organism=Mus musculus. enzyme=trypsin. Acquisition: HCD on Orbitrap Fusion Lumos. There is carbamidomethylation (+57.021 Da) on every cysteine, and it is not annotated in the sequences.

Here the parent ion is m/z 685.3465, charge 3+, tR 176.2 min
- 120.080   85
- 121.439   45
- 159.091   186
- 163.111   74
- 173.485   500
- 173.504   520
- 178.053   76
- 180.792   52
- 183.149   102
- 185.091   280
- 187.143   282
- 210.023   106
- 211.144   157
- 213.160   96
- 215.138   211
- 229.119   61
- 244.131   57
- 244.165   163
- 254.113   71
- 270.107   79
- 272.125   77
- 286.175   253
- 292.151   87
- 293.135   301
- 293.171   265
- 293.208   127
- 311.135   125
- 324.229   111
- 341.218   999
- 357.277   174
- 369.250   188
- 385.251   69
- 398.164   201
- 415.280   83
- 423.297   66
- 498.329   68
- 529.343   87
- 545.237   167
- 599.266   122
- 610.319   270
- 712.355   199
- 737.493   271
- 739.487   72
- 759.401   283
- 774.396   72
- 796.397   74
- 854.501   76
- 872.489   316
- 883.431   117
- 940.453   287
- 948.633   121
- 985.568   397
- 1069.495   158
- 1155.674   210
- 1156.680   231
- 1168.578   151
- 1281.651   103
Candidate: [Acetyl]-AASGSFPLLVEGSWGPDPPK
Confidence: 0.99
Formula: C95H140N22O29
Monoisotopic mass: 2053.0157 Da
Precursor error: +1.0 ppm
Matched intensity: 36%
From protein: Protein mono-ADP-ribosyltransferase PARP14 (Parp14, Q2EMV9)
Organism: Mus musculus
Order taken from the database: A1-A2, G4-L8, L9-V10, G15-D17, P19-K20
Ion assignments: 244.165 y2, 341.218 y3, 610.319 y6, 796.397 y7, 883.431 y8, 940.453 y9, 1069.495 y10, 1281.651 y12, 185.091 b2, 272.125 b3, 254.113 b3-18, 311.135 b4-18, 398.164 b5-18, 545.237 b6-18, 244.131 a3, 270.107 internal-GPD, 324.229 internal-PLL, 423.297 internal-PLLV, 120.080 imm. F, 159.091 imm. W